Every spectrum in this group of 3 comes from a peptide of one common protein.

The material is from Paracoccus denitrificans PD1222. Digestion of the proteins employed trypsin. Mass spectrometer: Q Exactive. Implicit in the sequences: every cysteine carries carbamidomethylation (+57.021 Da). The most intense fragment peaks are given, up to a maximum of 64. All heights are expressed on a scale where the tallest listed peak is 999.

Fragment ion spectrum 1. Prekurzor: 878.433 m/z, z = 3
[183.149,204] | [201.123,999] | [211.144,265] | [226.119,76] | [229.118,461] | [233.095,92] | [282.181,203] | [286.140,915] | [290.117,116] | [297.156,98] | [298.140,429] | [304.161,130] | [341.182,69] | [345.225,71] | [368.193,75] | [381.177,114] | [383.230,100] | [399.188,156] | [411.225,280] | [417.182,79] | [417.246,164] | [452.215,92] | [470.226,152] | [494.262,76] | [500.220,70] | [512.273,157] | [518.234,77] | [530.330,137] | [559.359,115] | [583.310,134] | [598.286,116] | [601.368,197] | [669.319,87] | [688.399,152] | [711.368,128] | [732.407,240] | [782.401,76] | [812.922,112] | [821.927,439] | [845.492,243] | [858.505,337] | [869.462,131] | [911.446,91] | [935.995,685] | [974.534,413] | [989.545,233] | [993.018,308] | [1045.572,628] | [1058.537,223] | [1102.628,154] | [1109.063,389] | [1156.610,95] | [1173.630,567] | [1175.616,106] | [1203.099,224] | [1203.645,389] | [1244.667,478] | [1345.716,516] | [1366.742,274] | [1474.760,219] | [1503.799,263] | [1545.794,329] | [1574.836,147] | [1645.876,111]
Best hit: DLGMTMNPQAAHYTLMGIETLGLR 0.99
Peak assignments:
[183.149,204] [unassigned] | [201.123,999] [a2] | [211.144,265] [unassigned] | [226.119,76] [internal PQ] | [229.118,461] [b2] | [233.095,92] [internal MT] | [282.181,203] [unassigned] | [286.140,915] [b3] | [290.117,116] [internal GMT] | [297.156,98] [internal PQA] | [298.140,429] [unassigned] | [304.161,130] [unassigned] | [341.182,69] [unassigned] | [345.225,71] [y3] | [368.193,75] [internal PQAA] | [381.177,114] [unassigned] | [383.230,100] [unassigned] | [399.188,156] [unassigned] | [411.225,280] [unassigned] | [417.182,79] [b4] | [417.246,164] [unassigned] | [452.215,92] [unassigned] | [470.226,152] [unassigned] | [494.262,76] [unassigned] | [500.220,70] [b5-H2O] | [512.273,157] [unassigned] | [518.234,77] [unassigned] | [530.330,137] [unassigned] | [559.359,115] [y5] | [583.310,134] [unassigned] | [598.286,116] [unassigned] | [601.368,197] [unassigned] | [669.319,87] [unassigned] | [688.399,152] [y6] | [711.368,128] [unassigned] | [732.407,240] [unassigned] | [782.401,76] [unassigned] | [812.922,112] [unassigned] | [821.927,439] [unassigned] | [845.492,243] [unassigned] | [858.505,337] [y8] | [869.462,131] [unassigned] | [911.446,91] [unassigned] | [935.995,685] [y17++] | [974.534,413] [unassigned] | [989.545,233] [y9] | [993.018,308] [y18++] | [1045.572,628] [unassigned] | [1058.537,223] [y19++] | [1102.628,154] [y10] | [1109.063,389] [y20++] | [1156.610,95] [unassigned] | [1173.630,567] [unassigned] | [1175.616,106] [unassigned] | [1203.099,224] [y22++] | [1203.645,389] [unassigned] | [1244.667,478] [unassigned] | [1345.716,516] [unassigned] | [1366.742,274] [y12] | [1474.760,219] [unassigned] | [1503.799,263] [y13] | [1545.794,329] [unassigned] | [1574.836,147] [y14] | [1645.876,111] [y15]
Probable co-eluting peptide: LPAETAQAELMALIER/2 at m/z 878.47, with b2 at 211.144, b3 at 282.181, y2 at 304.161, b4 at 411.225, y3 at 417.246, b5 at 512.273, y4 at 530.330, b6 at 583.310, y5 at 601.368, b7 at 711.368, y6 at 732.407, b8 at 782.401, y7 at 845.492, b9 at 911.446, y8 at 974.534, y9 at 1045.572, y10 at 1173.630, y11 at 1244.667, y12 at 1345.716, y13 at 1474.760, y14 at 1545.794

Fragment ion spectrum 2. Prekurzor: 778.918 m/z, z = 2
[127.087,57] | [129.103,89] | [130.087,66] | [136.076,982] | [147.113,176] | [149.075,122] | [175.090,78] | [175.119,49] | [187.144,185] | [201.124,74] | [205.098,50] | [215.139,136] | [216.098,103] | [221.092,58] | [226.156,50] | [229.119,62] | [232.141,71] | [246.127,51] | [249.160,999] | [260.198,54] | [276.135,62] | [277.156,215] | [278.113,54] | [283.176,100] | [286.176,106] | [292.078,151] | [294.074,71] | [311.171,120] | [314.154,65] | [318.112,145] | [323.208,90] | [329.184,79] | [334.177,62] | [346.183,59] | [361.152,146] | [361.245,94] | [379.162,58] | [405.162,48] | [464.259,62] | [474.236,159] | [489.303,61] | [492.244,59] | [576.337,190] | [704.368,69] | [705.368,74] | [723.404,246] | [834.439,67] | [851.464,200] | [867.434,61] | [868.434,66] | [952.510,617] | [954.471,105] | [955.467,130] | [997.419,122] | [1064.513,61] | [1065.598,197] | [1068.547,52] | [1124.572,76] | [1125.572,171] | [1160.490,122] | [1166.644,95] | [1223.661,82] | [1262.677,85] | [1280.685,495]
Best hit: LYGGTITQFSQTIK 0.99
Peak assignments:
[127.087,57] [unassigned] | [129.103,89] [y1-H2O] | [130.087,66] [y1-NH3] | [136.076,982] [Imm-Y] | [147.113,176] [y1] | [149.075,122] [unassigned] | [175.090,78] [unassigned] | [175.119,49] [unassigned] | [187.144,185] [internal TI-CO] | [201.124,74] [unassigned] | [205.098,50] [unassigned] | [215.139,136] [internal TI] | [216.098,103] [internal SQ] | [221.092,58] [internal YG] | [226.156,50] [unassigned] | [229.119,62] [unassigned] | [232.141,71] [unassigned] | [246.127,51] [unassigned] | [249.160,999] [a2] | [260.198,54] [y2] | [276.135,62] [internal QF] | [277.156,215] [b2] | [278.113,54] [internal YGG] | [283.176,100] [unassigned] | [286.176,106] [unassigned] | [292.078,151] [unassigned] | [294.074,71] [unassigned] | [311.171,120] [unassigned] | [314.154,65] [unassigned] | [318.112,145] [unassigned] | [323.208,90] [unassigned] | [329.184,79] [internal GGTI] | [334.177,62] [b3] | [346.183,59] [unassigned] | [361.152,146] [unassigned] | [361.245,94] [y3] | [379.162,58] [internal YGGT] | [405.162,48] [unassigned] | [464.259,62] [unassigned] | [474.236,159] [b5-H2O] | [489.303,61] [y4] | [492.244,59] [b5] | [576.337,190] [y5] | [704.368,69] [unassigned] | [705.368,74] [unassigned] | [723.404,246] [y6] | [834.439,67] [b8] | [851.464,200] [y7] | [867.434,61] [unassigned] | [868.434,66] [unassigned] | [952.510,617] [y8] | [954.471,105] [unassigned] | [955.467,130] [unassigned] | [997.419,122] [unassigned] | [1064.513,61] [unassigned] | [1065.598,197] [y9] | [1068.547,52] [b10] | [1124.572,76] [unassigned] | [1125.572,171] [unassigned] | [1160.490,122] [unassigned] | [1166.644,95] [y10] | [1223.661,82] [y11] | [1262.677,85] [y12-H2O] | [1280.685,495] [y12]

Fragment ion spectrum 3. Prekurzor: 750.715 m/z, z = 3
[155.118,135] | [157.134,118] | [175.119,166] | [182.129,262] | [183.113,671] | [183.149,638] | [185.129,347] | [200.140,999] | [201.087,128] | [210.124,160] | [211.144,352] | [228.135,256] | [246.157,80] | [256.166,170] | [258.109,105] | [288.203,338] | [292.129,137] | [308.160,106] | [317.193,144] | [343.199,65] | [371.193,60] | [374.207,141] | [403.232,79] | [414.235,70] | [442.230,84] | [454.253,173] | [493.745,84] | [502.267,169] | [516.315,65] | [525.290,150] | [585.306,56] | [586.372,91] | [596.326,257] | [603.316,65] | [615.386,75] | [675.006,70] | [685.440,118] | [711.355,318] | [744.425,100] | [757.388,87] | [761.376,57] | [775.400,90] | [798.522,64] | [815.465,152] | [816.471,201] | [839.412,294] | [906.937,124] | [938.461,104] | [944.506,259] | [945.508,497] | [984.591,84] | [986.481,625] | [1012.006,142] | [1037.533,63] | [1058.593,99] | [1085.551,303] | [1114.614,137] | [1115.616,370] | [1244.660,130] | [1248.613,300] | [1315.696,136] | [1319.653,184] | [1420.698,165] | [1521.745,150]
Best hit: QVPIYQTTAYVFQDAAHAAR 0.99
Peak assignments:
[155.118,135] [unassigned] | [157.134,118] [unassigned] | [175.119,166] [y1] | [182.129,262] [unassigned] | [183.113,671] [unassigned] | [183.149,638] [internal PI-CO] | [185.129,347] [unassigned] | [200.140,999] [a2] | [201.087,128] [unassigned] | [210.124,160] [b2-H2O] | [211.144,352] [internal PI] | [228.135,256] [b2] | [246.157,80] [y2] | [256.166,170] [unassigned] | [258.109,105] [internal DAA] | [288.203,338] [unassigned] | [292.129,137] [internal YQ] | [308.160,106] [b3-NH3] | [317.193,144] [y3] | [343.199,65] [unassigned] | [371.193,60] [unassigned] | [374.207,141] [internal PIY] | [403.232,79] [unassigned] | [414.235,70] [unassigned] | [442.230,84] [unassigned] | [454.253,173] [y4] | [493.745,84] [y9++] | [502.267,169] [internal PIYQ] | [516.315,65] [unassigned] | [525.290,150] [y5] | [585.306,56] [unassigned] | [586.372,91] [unassigned] | [596.326,257] [y6] | [603.316,65] [internal PIYQT] | [615.386,75] [unassigned] | [675.006,70] [y18+++] | [685.440,118] [unassigned] | [711.355,318] [y7] | [744.425,100] [unassigned] | [757.388,87] [unassigned] | [761.376,57] [y14++] | [775.400,90] [unassigned] | [798.522,64] [unassigned] | [815.465,152] [unassigned] | [816.471,201] [unassigned] | [839.412,294] [y8] | [906.937,124] [y16++] | [938.461,104] [unassigned] | [944.506,259] [unassigned] | [945.508,497] [unassigned] | [984.591,84] [unassigned] | [986.481,625] [y9] | [1012.006,142] [y18++] | [1037.533,63] [unassigned] | [1058.593,99] [unassigned] | [1085.551,303] [y10] | [1114.614,137] [unassigned] | [1115.616,370] [unassigned] | [1244.660,130] [unassigned] | [1248.613,300] [y11] | [1315.696,136] [unassigned] | [1319.653,184] [y12] | [1420.698,165] [y13] | [1521.745,150] [y14]
Probable co-eluting peptide: LAAEGIEAEVIDLR/2 at m/z 749.91, with b2 at 185.129, b3 at 256.166, y2 at 288.203, y3 at 403.232, b5 at 442.230, y4 at 516.315, y5 at 615.386, y6 at 744.425, y7 at 815.465, y8 at 944.506, y10 at 1114.614

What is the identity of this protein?
O-acetylhomoserine sulfhydrolase (Pden_1933, A1B3D2).

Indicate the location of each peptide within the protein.
QVPIYQTTAYVFQDAAHAAR (26-45), LYGGTITQFSQTIK (110-123), DLGMTMNPQAAHYTLMGIETLGLR (270-293).

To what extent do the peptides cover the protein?
The peptides cover 58 of the 428 residues, i.e. 14%.